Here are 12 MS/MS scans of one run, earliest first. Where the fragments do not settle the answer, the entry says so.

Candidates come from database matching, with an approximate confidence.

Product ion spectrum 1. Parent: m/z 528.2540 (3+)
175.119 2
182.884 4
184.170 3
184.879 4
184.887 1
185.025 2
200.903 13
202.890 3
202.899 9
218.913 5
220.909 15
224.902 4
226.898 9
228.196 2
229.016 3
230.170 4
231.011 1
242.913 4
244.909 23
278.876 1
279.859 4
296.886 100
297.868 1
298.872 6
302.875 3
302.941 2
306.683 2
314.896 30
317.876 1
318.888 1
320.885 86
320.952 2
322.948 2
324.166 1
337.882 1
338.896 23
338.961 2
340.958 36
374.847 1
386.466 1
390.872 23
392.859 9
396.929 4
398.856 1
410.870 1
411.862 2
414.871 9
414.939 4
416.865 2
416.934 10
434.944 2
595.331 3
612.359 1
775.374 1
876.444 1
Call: [+229.1629]-TSQS[+79.9663]EEPSRPR
Match confidence: very low, 30%
Not ruled out: [+229.1629]-TS[+79.9663]QSEEPSRPR [very low, 20%]; [+229.1629]-T[+79.9663]SQSEEPSRPR [very low, 10%]; another sequence or form [low, 40%]
The site of the modification is ambiguous.
Fragment matches (top candidate): y1 = 175.119 | intact tag = 230.170 | y5++ = 306.683 | y5-NH3 = 595.331 | y5 = 612.359

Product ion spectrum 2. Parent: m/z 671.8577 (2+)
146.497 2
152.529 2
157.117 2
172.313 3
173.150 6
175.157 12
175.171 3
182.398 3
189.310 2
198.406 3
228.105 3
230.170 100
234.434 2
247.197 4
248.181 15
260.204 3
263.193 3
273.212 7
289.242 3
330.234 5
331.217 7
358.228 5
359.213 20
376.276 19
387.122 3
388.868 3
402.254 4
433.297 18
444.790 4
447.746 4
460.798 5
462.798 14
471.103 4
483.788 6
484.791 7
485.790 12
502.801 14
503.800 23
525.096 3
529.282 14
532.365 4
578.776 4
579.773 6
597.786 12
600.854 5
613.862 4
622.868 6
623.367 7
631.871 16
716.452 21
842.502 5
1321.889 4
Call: [+229.1629]-ETS[+79.9663]PSVGK[+229.1629]
Match confidence: high, 85%
Not ruled out: [+229.1629]-ET[+79.9663]SPSVGK[+229.1629] [very low, 15%]
The site of the modification is ambiguous.
Modified residues: a TMT 6/10/11-plex tag on the N-terminus, phosphorylation on S3 and a TMT 6/10/11-plex tag on K8
Fragment matches (top candidate): intact tag = 230.170 | a1 = 331.217 | b1 = 359.213 | y1 = 376.276 | y2 = 433.297 | b3-H3PO4 = 529.282 | y3 = 532.365 | precursor-H3PO4++ = 622.868 | precursor-H3PO4++ 13C = 623.367 | y5 = 716.452

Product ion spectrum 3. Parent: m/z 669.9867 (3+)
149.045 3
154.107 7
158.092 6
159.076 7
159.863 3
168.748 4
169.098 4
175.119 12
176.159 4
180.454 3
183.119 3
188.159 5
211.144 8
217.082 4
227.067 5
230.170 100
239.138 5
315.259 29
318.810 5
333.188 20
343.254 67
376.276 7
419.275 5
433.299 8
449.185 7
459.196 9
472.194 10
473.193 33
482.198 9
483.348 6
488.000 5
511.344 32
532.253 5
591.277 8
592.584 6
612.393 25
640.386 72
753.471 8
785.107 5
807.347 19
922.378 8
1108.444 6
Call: [+229.1629]-LPAEIM[+15.9949]GEDSEEEGTR
Match confidence: very high, 99%
Modified residues: a TMT 6/10/11-plex tag on the N-terminus and oxidation on M6
Protein's organism: Arabidopsis thaliana
Fragment matches: y1-NH3 = 158.092 | internal GT = 159.076 | internal PA = 169.098 | y1 = 175.119 | internal SE = 217.082 | intact tag = 230.170 | a1 = 315.259 | y3 = 333.188 | b1 = 343.254 | a3 = 483.348 | b3 = 511.344 | y5 = 591.277 | a4 = 612.393 | b4 = 640.386 | b5 = 753.471 | y7 = 807.347 | y8 = 922.378 | y10 = 1108.444

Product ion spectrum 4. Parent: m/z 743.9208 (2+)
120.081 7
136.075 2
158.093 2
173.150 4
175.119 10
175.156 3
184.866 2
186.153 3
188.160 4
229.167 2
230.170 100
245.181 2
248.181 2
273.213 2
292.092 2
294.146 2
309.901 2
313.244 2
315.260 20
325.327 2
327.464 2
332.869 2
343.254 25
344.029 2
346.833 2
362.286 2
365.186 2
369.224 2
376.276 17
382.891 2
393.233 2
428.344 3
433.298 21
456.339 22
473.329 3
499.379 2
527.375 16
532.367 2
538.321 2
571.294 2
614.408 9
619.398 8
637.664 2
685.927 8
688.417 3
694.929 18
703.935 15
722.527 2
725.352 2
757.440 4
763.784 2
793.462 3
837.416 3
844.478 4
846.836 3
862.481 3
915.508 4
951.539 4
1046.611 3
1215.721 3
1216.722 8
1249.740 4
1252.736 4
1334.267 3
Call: [+229.1629]-LLASSS[+79.9663]SVGK[+229.1629]
Match confidence: moderate, 65%
Not ruled out: [+229.1629]-LLASS[+79.9663]SSVGK[+229.1629] [very low, 20%]; [+229.1629]-LLAS[+79.9663]SSSVGK[+229.1629] [very low, 5%]
The site of the modification is ambiguous.
Fragment matches (top candidate): intact tag = 230.170 | a1 = 315.260 | b1 = 343.254 | y1 = 376.276 | a2 = 428.344 | y2 = 433.298 | b2 = 456.339 | a3 = 499.379 | b3 = 527.375 | y3 = 532.367 | b4 = 614.408 | y4 = 619.398 | y5-H3PO4 = 688.417 | precursor-H3PO4++ = 694.929 | y7-H3PO4 = 862.481 | y9-H3PO4 = 1046.611

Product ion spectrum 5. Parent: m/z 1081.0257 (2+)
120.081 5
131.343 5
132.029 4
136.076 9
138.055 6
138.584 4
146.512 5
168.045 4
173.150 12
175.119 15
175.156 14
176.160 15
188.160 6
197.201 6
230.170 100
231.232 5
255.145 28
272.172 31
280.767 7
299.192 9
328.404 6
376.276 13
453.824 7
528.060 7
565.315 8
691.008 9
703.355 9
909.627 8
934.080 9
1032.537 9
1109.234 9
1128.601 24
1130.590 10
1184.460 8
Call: [+229.1629]-SFTS[+79.9663]SVDEATITQVNPR
Match confidence: low, 40%
Not ruled out: [+229.1629]-SFTSS[+79.9663]VDEATITQVNPR [very low, 35%]; [+229.1629]-S[+79.9663]FTSSVDEATITQVNPR [very low, 15%]; another sequence or form [very low, 10%]
The site of the modification is ambiguous.
Fragment matches (top candidate): immonium F = 120.081 | y1 = 175.119 | intact tag = 230.170 | y2-NH3 = 255.145 | y2 = 272.172 | b3 = 565.315 | y10 = 1128.601

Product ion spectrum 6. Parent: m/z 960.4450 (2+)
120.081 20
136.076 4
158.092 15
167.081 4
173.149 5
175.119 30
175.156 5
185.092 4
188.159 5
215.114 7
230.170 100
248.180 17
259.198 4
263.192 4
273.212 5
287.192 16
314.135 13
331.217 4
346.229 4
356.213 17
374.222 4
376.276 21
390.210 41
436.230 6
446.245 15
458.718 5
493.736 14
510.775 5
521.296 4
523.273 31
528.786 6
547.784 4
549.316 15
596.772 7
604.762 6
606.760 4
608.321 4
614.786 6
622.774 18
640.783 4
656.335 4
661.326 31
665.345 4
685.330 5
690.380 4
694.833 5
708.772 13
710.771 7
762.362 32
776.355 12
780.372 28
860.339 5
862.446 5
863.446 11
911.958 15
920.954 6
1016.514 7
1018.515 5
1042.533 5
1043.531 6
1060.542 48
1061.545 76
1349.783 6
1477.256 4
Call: [+229.1629]-GSFS[+79.9663]GDPTPSEIGFGR
Match confidence: moderate, 80%
Not ruled out: [+229.1629]-GSFSGDPT[+79.9663]PSEIGFGR [very low, 15%]
The site of the modification is ambiguous.
Fragment matches (top candidate): immonium F = 120.081 | y1-NH3 = 158.092 | y1 = 175.119 | y2-NH3 = 215.114 | intact tag = 230.170 | a1 = 259.198 | b1 = 287.192 | internal DPT = 314.135 | a2 = 346.229 | b2-H2O = 356.213 | b2 = 374.222 | y4 = 436.230 | b3 = 521.296 | y5 = 549.316 | y6-NH3 = 661.326 | b6-H3PO4 = 762.362 | b6 = 860.339 | y8 = 862.446 | y10-H2O = 1042.533 | y10-H2O 13C = 1043.531 | y10 = 1060.542

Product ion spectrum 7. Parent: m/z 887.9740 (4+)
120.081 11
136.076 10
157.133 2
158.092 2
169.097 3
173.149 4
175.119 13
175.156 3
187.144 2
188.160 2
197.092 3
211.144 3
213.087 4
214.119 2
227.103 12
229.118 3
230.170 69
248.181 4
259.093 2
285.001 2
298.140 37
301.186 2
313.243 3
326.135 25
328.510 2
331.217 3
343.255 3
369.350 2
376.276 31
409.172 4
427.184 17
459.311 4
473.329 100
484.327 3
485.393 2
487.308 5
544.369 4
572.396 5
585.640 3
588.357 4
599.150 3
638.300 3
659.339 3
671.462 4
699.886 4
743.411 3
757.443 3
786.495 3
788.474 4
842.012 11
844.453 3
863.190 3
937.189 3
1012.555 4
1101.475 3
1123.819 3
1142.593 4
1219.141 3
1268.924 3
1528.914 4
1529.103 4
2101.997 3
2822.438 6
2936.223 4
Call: [+42.0106]-ATETLDEK[+229.1629]TPEVNS[+79.9663]PAK[+229.1629]EEIDVVPK[+229.1629]
Match confidence: very low, 35%
Not ruled out: [+42.0106]-AT[+79.9663]ETLDEK[+229.1629]TPEVNSPAK[+229.1629]EEIDVVPK[+229.1629] [very low, 25%]; [+42.0106]-ATETLDEK[+229.1629]T[+79.9663]PEVNSPAK[+229.1629]EEIDVVPK[+229.1629] [very low, 20%]; another sequence or form [very low, 20%]
The site of the modification is ambiguous.
Fragment matches (top candidate): b2-H2O = 197.092 | intact tag = 230.170 | b3-H2O = 326.135 | y1 = 376.276 | b4-H2O = 427.184 | y2 = 473.329 | y3 = 572.396 | internal EK[+229.1629]T = 588.357 | y4 = 671.462 | y5 = 786.495 | y11++ = 842.012

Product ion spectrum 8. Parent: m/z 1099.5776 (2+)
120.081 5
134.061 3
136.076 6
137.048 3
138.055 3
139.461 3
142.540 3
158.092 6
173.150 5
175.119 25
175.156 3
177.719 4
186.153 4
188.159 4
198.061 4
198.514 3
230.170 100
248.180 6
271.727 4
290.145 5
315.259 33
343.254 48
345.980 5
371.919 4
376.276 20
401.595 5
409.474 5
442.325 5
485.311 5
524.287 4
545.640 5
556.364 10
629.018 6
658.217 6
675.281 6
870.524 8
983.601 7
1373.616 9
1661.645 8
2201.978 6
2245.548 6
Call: [+229.1629]-LVGGVTNLVS[+79.9663]GASSSTVANR
Match confidence: very low, 25%
Not ruled out: [+229.1629]-LVGGVTNLVSGAS[+79.9663]SSTVANR [very low, 15%]; [+229.1629]-LVGGVTNLVSGASSS[+79.9663]TVANR [very low, 15%]; [+229.1629]-LVGGVTNLVSGASS[+79.9663]STVANR [very low, 15%]; another sequence or form [very low, 30%]
The site of the modification is ambiguous.
Fragment matches (top candidate): y1-NH3 = 158.092 | y1 = 175.119 | intact tag = 230.170 | a1 = 315.259 | b1 = 343.254 | b2 = 442.325 | b4 = 556.364 | b7 = 870.524 | b8 = 983.601

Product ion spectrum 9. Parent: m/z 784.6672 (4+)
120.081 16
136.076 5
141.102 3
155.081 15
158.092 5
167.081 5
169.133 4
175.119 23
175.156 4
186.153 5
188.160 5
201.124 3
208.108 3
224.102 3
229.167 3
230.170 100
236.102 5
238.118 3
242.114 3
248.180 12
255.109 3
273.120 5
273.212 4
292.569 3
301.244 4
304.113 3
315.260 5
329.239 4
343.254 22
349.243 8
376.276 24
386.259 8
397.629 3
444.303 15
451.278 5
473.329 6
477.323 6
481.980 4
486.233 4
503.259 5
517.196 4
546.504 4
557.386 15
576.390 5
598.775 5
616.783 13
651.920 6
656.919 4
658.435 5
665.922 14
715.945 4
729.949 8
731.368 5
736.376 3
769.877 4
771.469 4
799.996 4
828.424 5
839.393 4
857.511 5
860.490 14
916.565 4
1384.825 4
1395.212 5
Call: [+229.1629]-LTLTSDLK[+229.1629]QPASVPGSSS[+79.9663]PVENVDR
Match confidence: moderate, 65%
Not ruled out: [+229.1629]-LTLTSDLK[+229.1629]QPASVPGSS[+79.9663]SPVENVDR [very low, 15%]; [+229.1629]-LTLTSDLK[+229.1629]QPASVPGS[+79.9663]SSPVENVDR [very low, 15%]
The site of the modification is ambiguous.
Fragment matches (top candidate): y1-NH3 = 158.092 | y1 = 175.119 | internal PGS-H2O = 224.102 | intact tag = 230.170 | internal PGS = 242.114 | y2-NH3 = 273.120 | internal TSD = 304.113 | a1 = 315.260 | b1 = 343.254 | b2 = 444.303 | y4-NH3 = 486.233 | y4 = 503.259 | b3 = 557.386 | b8-H2O++ = 656.919 | b4 = 658.435 | b8++ = 665.922 | b9++ = 729.949 | y6 = 731.368 | y7 = 828.424 | b12++ = 857.511 | b6 = 860.490

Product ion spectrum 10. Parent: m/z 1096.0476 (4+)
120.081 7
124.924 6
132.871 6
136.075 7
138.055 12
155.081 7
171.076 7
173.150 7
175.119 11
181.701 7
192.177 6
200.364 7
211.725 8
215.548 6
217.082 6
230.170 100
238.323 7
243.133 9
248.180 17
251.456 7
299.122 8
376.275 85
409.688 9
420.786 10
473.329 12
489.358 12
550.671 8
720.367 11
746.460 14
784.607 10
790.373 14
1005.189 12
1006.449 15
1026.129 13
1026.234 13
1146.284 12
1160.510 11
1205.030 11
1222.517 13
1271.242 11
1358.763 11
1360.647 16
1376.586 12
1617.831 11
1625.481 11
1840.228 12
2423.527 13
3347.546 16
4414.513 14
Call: [+229.1629]-DTAGSESESEATPSPAEESGSGEDK[+229.1629]EVEISAIGAEIK[+229.1629]
Match confidence: low, 60%
Not ruled out: another sequence or form [low, 40%]
Fragment matches: intact tag = 230.170 | y1 = 376.275 | y2 = 489.358 | y5 = 746.460 | b6 = 790.373 | b8 = 1006.449 | b10 = 1222.517 | b12-H2O = 1376.586 | b29-NH3 = 3347.546

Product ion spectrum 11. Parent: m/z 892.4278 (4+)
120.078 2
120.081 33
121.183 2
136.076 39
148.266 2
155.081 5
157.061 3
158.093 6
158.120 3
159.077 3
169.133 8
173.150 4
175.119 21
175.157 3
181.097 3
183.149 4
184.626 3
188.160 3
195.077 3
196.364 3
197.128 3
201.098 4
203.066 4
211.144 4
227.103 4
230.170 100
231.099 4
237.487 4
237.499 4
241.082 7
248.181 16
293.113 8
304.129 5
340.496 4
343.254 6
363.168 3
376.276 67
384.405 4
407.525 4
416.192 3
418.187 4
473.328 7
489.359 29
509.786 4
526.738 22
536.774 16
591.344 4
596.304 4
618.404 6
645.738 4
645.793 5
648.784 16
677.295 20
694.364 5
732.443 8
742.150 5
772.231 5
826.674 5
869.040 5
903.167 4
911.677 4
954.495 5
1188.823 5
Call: [+229.1629]-NRS[+79.9663]GEAAGPM[+15.9949]GPVFSSLVYEEESDNELK[+229.1629]
Match confidence: high, 85%
Not ruled out: another sequence or form [very low, 15%]
Modified residues: a TMT 6/10/11-plex tag on the N-terminus, phosphorylation on S3, oxidation on M10 and a TMT 6/10/11-plex tag on K28
Fragment matches: immonium F = 120.081 | immonium Y = 136.076 | internal GP = 155.081 | internal PV-CO = 169.133 | internal PV = 197.128 | internal SD = 203.066 | intact tag = 230.170 | internal YE = 293.113 | y1 = 376.276 | b5-H2O++ = 418.187 | y2 = 489.359 | b8++ = 526.738 | y3 = 618.404 | b10++ = 648.784 | b11++ = 677.295 | y4 = 732.443 | b8-H3PO4 = 954.495

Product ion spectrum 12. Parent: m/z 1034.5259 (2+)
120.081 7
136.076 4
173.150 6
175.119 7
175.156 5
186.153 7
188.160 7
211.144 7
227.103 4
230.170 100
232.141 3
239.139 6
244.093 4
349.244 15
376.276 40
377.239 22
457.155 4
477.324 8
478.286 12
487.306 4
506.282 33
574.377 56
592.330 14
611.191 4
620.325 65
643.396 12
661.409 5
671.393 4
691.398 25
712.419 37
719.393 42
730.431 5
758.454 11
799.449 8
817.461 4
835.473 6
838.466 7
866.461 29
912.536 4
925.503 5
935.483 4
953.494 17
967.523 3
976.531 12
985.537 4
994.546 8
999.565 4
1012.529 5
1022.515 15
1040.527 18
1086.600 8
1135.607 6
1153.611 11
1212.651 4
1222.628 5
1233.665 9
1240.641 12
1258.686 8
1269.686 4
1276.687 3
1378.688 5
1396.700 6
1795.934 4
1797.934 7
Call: [+229.1629]-FENVFSSISS[+79.9663]SPTK[+229.1629]
Match confidence: low, 50%
Not ruled out: [+229.1629]-FENVFSSISSS[+79.9663]PTK[+229.1629] [low, 45%]
The site of the modification is ambiguous.
Fragment matches (top candidate): immonium F = 120.081 | intact tag = 230.170 | internal EN = 244.093 | a1 = 349.244 | y1 = 376.276 | b1 = 377.239 | y2 = 477.324 | a2 = 478.286 | b2 = 506.282 | y3 = 574.377 | a3 = 592.330 | b3 = 620.325 | y4-H2O = 643.396 | y4 = 661.409 | a4 = 691.398 | b4 = 719.393 | y5-H3PO4 = 730.431 | y6-H3PO4 = 817.461 | a5 = 838.466 | b5 = 866.461 | a6 = 925.503 | b6-H2O = 935.483 | b6 = 953.494 | precursor-H3PO4++ = 985.537 | a7 = 1012.529 | b7-H2O = 1022.515 | b7 = 1040.527 | b8-H2O = 1135.607 | b8 = 1153.611 | a9 = 1212.651 | b9-H2O = 1222.628 | b9 = 1240.641 | b11-H3PO4 = 1396.700

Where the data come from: Species of origin: Arabidopsis thaliana. The sample: material: leaf thylakoid membrane; extract: phosphopeptides (Fe3+-NTA IMAC enrichment); fraction: 03. The peptides come from proteins digested with trypsin. Instrument used: Q Exactive.